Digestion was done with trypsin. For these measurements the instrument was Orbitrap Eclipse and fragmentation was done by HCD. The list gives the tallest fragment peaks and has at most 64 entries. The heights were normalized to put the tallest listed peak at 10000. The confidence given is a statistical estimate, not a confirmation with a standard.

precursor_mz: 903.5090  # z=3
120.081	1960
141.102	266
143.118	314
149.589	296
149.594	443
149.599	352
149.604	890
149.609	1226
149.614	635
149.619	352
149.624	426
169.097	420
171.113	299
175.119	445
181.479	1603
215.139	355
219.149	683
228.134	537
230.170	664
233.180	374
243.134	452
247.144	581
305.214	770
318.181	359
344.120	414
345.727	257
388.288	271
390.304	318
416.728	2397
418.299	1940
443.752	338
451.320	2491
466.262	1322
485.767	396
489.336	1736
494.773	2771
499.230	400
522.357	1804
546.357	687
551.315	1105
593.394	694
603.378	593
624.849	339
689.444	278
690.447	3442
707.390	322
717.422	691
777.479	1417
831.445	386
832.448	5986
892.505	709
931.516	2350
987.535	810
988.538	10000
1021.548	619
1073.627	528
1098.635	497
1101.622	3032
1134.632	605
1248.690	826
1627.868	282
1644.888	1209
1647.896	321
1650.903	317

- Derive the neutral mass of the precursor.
  2707.505 Da, calculated as (m/z − 1.00728) × 3.

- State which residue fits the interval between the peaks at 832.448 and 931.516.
  Measured gap 99.068 versus residue mass 99.068: a match to valine (V).

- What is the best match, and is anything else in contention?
  (+304.21)-LAGGNDVGIFVAGVLEDSPAAK(+304.21)
Conf.: 99%

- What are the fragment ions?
  - 120.081: imm(F)
- 141.102: PA-CO internal
- 143.118: GI-CO internal
- 169.097: PA internal
- 171.113: GI internal
- 215.139: LE-CO internal
- 219.149: FV-CO internal
- 228.134: VAG internal
- 243.134: LE internal
- 247.144: FV internal
- 305.214: whole tag
- 318.181: GIF internal
- 344.120: GGND internal
- 345.727: y(4) 2+
- 390.304: a(1)
- 418.299: b(1)
- 451.320: y(1)
- 489.336: b(2)
- 522.357: y(2)
- 546.357: b(3)
- 593.394: y(3)
- 603.378: b(4)
- 690.447: y(4)
- 717.422: b(5)
- 777.479: y(5)
- 832.448: b(6)
- 892.505: y(6)
- 931.516: b(7)
- 988.538: b(8)
- 1021.548: y(7)
- 1073.627: a(9)
- 1101.622: b(9)
- 1134.632: y(8)
- 1248.690: b(10)

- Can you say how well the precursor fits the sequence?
  Calculated m/z 903.5087 implies an error of +0.4 ppm.